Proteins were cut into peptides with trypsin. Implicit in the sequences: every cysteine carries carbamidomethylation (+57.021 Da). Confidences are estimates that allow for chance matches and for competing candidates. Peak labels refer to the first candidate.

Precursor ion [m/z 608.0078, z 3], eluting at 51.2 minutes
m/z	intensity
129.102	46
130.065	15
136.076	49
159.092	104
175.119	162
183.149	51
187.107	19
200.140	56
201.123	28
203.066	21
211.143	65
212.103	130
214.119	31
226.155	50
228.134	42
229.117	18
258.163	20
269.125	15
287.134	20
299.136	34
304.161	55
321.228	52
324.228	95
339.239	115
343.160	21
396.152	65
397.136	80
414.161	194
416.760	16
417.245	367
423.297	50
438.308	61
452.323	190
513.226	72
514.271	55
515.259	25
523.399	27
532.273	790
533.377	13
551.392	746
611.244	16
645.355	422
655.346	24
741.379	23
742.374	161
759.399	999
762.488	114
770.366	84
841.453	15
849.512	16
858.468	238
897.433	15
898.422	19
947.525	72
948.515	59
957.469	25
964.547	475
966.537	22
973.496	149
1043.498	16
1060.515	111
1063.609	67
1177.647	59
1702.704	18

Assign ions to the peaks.
175.119 (y1), 304.161 (y2), 417.245 (y3), 532.273 (y4), 645.355 (y5), 759.399 (y6), 858.468 (y7), 973.496 (y8), 226.155 (b2), 339.239 (b3), 452.323 (b4), 551.392 (b5), 762.488 (b7), 849.512 (b8), 964.547 (b9), 1063.609 (b10), 1177.647 (b11), 287.134 (y2-NH3), 742.374 (y6-NH3), 1043.498 (y9-NH3), 321.228 (b3-H2O), 533.377 (b5-H2O), 947.525 (b9-NH3), 523.399 (a5), 183.149 (int(PI-CO)), 200.140 (int(NI-CO)), 201.123 (int(ID-CO)), 203.066 (int(SD)), 211.143 (int(PI)), 212.103 (int(PN)), 214.119 (int(VN)), 228.134 (int(NI)), 229.117 (int(ID)), 299.136 (int(PNS)), 324.228 (int(PII)), 343.160 (int(NID)), 414.161 (int(PNSD)), 423.297 (int(PIIV)), 513.226 (int(PNSDV))

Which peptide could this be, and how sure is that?
KPIIVPNSDVNIDIER, probability 99%

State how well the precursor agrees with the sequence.
The error is +1.1 ppm, given a calculated m/z of 608.0071.

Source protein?
phosphatidylinositol-3,4,5-trisphosphate 3-phosphatase (SMACR_00773, A0A8S9A2H1), residues 508 to 523.